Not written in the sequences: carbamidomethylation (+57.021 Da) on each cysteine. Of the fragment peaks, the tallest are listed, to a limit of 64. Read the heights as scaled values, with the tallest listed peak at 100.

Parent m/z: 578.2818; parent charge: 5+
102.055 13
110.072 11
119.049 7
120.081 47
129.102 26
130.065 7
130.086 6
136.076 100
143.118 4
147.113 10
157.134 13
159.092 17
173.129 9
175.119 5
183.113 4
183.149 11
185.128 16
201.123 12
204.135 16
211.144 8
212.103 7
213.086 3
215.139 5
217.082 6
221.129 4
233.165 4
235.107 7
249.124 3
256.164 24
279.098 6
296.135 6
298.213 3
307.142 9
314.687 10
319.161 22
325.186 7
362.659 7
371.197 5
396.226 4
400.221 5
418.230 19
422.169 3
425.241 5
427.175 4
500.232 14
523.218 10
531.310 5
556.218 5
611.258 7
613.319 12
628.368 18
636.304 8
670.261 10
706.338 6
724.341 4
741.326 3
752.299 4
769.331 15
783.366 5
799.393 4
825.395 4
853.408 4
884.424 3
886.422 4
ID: GTHMENVYDFYKPNLASEYPIVDGK
Probability: 0.99
Alternatives: none found
Error: +6.6 ppm | Backbone bonds with an ion: 11 of 24 | From protein: Hydroxymethylglutaryl-CoA synthase, mitochondrial (HMGCS2, P54868) | Protein positions: 232-256 | Stretches of unproven order: G1-H3, Y8-Y19
Fragment matches: immonium Y (136.076); immonium F (120.081); y1-H2O (129.102); y3 (319.161); y4 (418.230); y6 (628.368); y2 (204.135); int. LA (185.128); b7 (769.331); int. LA-CO (157.134); immonium E (102.055); immonium H (110.072); int. PI-CO (183.149); b6 (670.261); y6++ (314.687); y1 (147.113); int. PI (211.144); int. PNL (325.186); int. PN (212.103); b3 (296.135); int. SE (217.082); int. YD (279.098); y1-NH3 (130.086); int. PIVD (425.241); b5 (556.218); y4-H2O (400.221); y5 (531.310); b4 (427.175); int. PNLA (396.226); b7-NH3 (752.299)

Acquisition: Sample organism: Homo sapiens. Sample conditions: material: breast tumour tissue (FFPE) spiked with super-SILAC mix. The proteins had been digested by trypsin. Dissociation method: HCD.